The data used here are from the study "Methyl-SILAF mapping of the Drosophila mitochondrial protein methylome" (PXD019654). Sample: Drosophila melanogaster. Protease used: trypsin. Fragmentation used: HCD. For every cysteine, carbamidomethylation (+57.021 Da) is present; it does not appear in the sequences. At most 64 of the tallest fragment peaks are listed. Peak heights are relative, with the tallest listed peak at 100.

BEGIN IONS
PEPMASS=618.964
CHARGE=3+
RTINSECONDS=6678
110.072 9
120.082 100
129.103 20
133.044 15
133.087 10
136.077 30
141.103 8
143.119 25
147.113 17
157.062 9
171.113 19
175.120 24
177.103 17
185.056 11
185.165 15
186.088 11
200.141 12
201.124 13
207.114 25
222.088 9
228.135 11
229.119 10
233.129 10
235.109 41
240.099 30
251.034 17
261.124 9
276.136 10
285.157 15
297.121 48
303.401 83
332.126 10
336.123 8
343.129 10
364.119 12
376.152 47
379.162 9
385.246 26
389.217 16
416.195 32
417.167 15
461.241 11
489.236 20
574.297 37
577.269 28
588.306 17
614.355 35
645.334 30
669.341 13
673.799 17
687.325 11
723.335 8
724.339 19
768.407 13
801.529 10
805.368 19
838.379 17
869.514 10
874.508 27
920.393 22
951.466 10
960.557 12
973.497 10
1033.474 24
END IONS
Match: YAPYDIVLDCAGQGGQK (high)
Chemical formula: C81H123N21O27S
Bond coverage: 9 of 16
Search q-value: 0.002
Protein: NAD(P)H oxidoreductase RTN4IP1, mitochondrial (Rtn4ip1, Q8IPZ3)
Species: Drosophila melanogaster
Precursor neutral mass: 1853.870 Da
Stretches of unproven order: Y1-A2, P3-I6, G12-Q13, G14-Q16
Peak labels:
y1+	147.113
y4+	389.217
y6+	574.297
y7+	645.334
y8+	805.368
y9+	920.393
y10+	1033.474
b2+	235.109
b6+	723.335
y1-H2O+	129.103
a2+	207.114
internal-PYD	376.152
internal-PYDI	489.236
internal-PYDIV	588.306
immonium C(cam)	133.044
immonium Y	136.077